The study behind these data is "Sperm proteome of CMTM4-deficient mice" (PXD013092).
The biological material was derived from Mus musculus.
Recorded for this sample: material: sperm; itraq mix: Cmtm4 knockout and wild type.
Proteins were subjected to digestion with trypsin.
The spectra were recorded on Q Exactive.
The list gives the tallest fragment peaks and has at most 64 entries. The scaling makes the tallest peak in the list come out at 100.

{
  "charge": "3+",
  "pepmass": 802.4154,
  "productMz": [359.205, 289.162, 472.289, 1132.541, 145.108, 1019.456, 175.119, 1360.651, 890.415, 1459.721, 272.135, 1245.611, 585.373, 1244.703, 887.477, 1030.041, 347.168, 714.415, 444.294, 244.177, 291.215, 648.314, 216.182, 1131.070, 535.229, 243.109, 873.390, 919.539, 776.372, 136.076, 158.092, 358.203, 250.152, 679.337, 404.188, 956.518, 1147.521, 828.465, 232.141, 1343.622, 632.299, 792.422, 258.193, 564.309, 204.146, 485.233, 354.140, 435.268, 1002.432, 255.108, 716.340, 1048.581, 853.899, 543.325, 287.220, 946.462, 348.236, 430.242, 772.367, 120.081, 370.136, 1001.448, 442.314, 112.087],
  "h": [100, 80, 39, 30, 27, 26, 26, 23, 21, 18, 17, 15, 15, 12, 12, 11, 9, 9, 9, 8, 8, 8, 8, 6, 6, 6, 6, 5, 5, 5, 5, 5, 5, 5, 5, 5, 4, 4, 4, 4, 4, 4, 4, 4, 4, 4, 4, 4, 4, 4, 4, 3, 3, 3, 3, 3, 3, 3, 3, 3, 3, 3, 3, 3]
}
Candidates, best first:
#1 (itraq4)-SN(deam)GLDC(cam)VNRPVEGYLAVAAVR, 0.98
Modifications: an iTRAQ 4-plex tag on the N-terminus, deamidation on N2 and carbamidomethylation on C6
Chemical formula: C100[13C]3H169N30[15N]O33S
Share of listed intensity explained: 22%
Backbone bonds with an ion: 10 of 20
Protein match: Lactotransferrin (Ltf, P08071)
Location: 438-458
Protein's organism: Mus musculus
Observed mass: 2404.224 Da
Order not shown by the fragments: L4-D5, C6-R9, P10-V11, L15-V20
Interpreted peaks: intact tag (145.11) | y1 (175.12) | y12 (1244.70) | y16^2+ (887.48) | y19^2+ (1030.04) | b2 (347.17) | b7-H2O (873.39) | y9 (919.54) | Y immonium (136.08) | y1-NH3 (158.09) | b11^2+ (679.34) | b3 (404.19) | b1 (232.14) | b5 (632.30) | a1 (204.15) | y10 (1048.58) | b14^2+ (853.90) | b13^2+ (772.37) | R-NH3 immonium (112.09)